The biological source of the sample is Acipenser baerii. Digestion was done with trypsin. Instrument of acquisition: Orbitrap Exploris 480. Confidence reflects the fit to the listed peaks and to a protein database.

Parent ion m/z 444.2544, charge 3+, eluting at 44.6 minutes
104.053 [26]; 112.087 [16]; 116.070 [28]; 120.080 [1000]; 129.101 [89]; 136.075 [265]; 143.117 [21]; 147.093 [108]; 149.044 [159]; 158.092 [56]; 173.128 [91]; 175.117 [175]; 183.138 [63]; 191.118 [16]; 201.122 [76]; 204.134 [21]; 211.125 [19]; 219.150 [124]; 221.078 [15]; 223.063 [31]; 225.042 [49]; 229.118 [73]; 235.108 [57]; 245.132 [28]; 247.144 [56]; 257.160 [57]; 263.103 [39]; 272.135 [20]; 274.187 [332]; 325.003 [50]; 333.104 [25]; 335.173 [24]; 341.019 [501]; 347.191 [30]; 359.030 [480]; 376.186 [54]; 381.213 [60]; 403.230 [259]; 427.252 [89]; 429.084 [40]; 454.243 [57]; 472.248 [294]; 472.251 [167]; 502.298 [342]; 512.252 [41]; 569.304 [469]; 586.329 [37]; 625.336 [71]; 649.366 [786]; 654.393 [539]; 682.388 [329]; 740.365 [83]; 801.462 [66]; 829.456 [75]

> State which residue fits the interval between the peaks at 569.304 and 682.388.
It works out to 113.084, which fits leucine or isoleucine (L/I) (residue mass 113.084).

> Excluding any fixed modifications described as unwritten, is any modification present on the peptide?
No.

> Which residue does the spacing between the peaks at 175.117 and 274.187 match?
That is a gap of 99.070, so it matches valine (V) (residue mass 99.068).

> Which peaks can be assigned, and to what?
y1: 175.117
y2: 274.187
y3: 403.230
y4: 502.298
y5: 649.366
b2: 201.122
b4: 472.251
b5: 569.304
b6: 682.388
b7: 829.456
y1-NH3: 158.092
y2-NH3: 257.160
b4-H2O: 454.243
a2: 173.128
a6: 654.393
a7: 801.462
FV-CO internal: 219.150
VE internal: 229.118
FV internal: 247.144
RD internal: 272.135
FVE internal: 376.186
imm R-NH3: 112.087
imm F: 120.080

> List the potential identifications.
SLRDPIFVEVR
Assignment confidence: firm, 99%
Close rivals: none

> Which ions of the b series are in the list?
b2, b4, b5, b6 and b7.

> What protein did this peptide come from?
Zona pellucida sperm-binding protein 4-like (Zp4, A0AAD8CQM3, Acipenser oxyrinchus), residues 346 to 356.

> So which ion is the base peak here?
The m/z 120.080 peak is imm F, meaning the immonium ion of phenylalanine.

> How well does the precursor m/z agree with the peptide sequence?
Against the calculated m/z of 444.2541, the error is +0.7 ppm.